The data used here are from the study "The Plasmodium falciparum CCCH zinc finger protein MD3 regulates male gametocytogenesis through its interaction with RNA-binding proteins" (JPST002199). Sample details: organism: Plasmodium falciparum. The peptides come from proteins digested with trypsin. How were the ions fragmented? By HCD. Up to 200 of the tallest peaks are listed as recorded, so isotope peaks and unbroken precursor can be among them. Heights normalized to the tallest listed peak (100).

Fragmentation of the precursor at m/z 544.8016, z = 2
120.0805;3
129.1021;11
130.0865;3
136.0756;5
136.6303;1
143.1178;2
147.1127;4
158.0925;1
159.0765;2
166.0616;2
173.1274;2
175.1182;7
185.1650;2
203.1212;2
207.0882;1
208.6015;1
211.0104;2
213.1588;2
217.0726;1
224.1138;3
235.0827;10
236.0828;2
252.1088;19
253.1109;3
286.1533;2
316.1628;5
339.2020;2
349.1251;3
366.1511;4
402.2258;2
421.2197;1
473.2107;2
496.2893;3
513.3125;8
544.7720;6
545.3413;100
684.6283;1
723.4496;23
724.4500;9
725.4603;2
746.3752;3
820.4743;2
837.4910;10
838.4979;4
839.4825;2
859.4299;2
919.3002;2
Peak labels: 158.0925: y1-NH3 | 175.1182: y1 | 224.1138: a2 | 235.0827: b2-NH3 | 252.1088: b2 | 253.1109: b2 iso1 | 286.1533: y2-NH3 | 339.2020: internal PIQ | 349.1251: b3-NH3 | 366.1511: b3 | 496.2893: y4-NH3 | 513.3125: y4 | 723.4496: y6 | 724.4500: y6 iso1 | 837.4910: y7 | 838.4979: y7 iso1
Ranked matches:
1. NHNPIPIQR (prob. 99%)
Theoretical neutral mass: 1087.5887 Da; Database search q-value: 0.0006; Neutral mass: 1087.589 Da; Order not fixed by the main ion series: N1-H2, P4-I5, P6-Q8